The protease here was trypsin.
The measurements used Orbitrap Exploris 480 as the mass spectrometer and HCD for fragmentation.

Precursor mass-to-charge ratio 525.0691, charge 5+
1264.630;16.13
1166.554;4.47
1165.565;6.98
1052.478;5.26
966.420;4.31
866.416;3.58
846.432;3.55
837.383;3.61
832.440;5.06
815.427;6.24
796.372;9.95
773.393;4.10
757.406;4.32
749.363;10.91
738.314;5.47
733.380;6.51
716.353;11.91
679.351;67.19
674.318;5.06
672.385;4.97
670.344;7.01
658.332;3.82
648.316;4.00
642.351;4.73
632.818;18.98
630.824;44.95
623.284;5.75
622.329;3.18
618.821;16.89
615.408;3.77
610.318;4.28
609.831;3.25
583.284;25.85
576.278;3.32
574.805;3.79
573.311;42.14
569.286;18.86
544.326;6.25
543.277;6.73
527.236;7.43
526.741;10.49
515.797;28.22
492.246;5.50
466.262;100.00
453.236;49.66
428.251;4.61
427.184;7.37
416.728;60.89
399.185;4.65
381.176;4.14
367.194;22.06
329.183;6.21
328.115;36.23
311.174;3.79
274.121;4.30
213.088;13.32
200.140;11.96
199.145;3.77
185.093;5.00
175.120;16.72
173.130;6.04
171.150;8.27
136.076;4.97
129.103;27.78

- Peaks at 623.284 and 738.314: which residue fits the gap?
  A difference of 115.030 is observed; it matches aspartate (D), residue mass 115.027.

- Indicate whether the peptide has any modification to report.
  No modifications to list.

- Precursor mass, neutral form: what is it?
  It is 2620.309 Da, since (m/z − 1.00728) × 5 gives that value.

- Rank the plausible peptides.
  #1 AKEYMDKGELVPDDVVVGMVRDR: very high, 99%

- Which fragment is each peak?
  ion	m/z
y8++	466.262
y12++	679.351
y7++	416.728
y12+++	453.236
y11++	630.824
y10++	573.311
PDD internal	328.115
y9++	515.797
b10++	583.284
y6++	367.194
b11++	632.818
y1	175.120
b11	1264.630
PD internal	213.088
b2	200.140
y6-NH3	716.353
b9++	526.741
b14++	796.372
VV-CO internal	171.150
VPDD internal	427.184
y12-H2O++	670.344
b10	1165.565
y6	733.380
y7-NH3	815.427
b3	329.183
b5	623.284
b4	492.246
b6	738.314
b9	1052.478
PD-CO internal	185.093
imm(Y)	136.076
KGEL internal	428.251
y8+++	311.174
VV internal	199.145
b7	866.416

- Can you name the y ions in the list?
  y1, y6, y7, y8, y9, y10, y11 and y12.